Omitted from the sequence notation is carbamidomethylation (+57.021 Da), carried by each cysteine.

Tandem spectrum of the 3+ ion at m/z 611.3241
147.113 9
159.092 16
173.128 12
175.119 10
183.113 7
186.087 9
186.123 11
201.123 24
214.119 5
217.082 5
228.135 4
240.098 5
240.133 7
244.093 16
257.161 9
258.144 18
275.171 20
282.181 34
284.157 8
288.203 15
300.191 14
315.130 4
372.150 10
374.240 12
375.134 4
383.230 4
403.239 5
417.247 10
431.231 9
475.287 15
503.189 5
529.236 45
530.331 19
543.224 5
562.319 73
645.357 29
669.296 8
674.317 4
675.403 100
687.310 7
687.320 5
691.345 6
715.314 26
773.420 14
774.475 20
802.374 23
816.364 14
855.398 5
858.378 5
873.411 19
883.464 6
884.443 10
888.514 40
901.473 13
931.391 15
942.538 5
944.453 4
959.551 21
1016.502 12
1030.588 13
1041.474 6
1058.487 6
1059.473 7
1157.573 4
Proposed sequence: ISVMGGEQAANVLSTVQK
Confidence: 0.99
Mods: none | Formula: C77H134N22O27S | Monoisotopic mass: 1830.9509 Da | Explained intensity: 63% | Cleavages seen: 14 of 17 | Protein: Probable methylcrotonoyl-CoA carboxylase beta chain, mitochondrial (mccc-2, P34385) | Position in protein: 515-532 | Residues the ladder does not order: I1-S2, G5-E7
Peak identities:
147.113 9 y1
159.092 16 ?
173.128 12 a2
175.119 10 ?
183.113 7 b2-18
186.087 9 int. AN
186.123 11 int. NV-28
201.123 24 b2
214.119 5 int. NV
217.082 5 ?
228.135 4 int. VQ
240.098 5 ?
240.133 7 ?
244.093 16 int. GGE
257.161 9 y2-18
258.144 18 y2-17
275.171 20 y2
282.181 34 b3-18
284.157 8 ?
288.203 15 ?
300.191 14 b3
315.130 4 int. GEQ
372.150 10 int. GGEQ
374.240 12 y3
375.134 4 int. MGGE
383.230 4 ?
403.239 5 a4
417.247 10 ?
431.231 9 b4
475.287 15 y4
503.189 5 ?
529.236 45 ?
530.331 19 ?
543.224 5 ?
562.319 73 y5
645.357 29 ?
669.296 8 ?
674.317 4 b7
675.403 100 y6
687.310 7 ?
687.320 5 ?
691.345 6 ?
715.314 26 ?
773.420 14 ?
774.475 20 y7
802.374 23 b8
816.364 14 ?
855.398 5 b9-18
858.378 5 ?
873.411 19 b9
883.464 6 ?
884.443 10 ?
888.514 40 y8
901.473 13 ?
931.391 15 ?
942.538 5 ?
944.453 4 b10
959.551 21 y9
1016.502 12 ?
1030.588 13 y10
1041.474 6 b11-17
1058.487 6 b11
1059.473 7 ?
1157.573 4 ?

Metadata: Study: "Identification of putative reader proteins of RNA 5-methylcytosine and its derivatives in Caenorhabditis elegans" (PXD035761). Sample: Caenorhabditis elegans. Recorded for this sample: material: whole worm lysate, RNA bait pulldown; time: gravid adult; medium: NGM plates with E. coli HB101. enzyme=trypsin. Tandem mass spectra were obtained on Q Exactive. Multiply charged fragments may be listed at their singly charged m/z, since the data were charge-deconvoluted.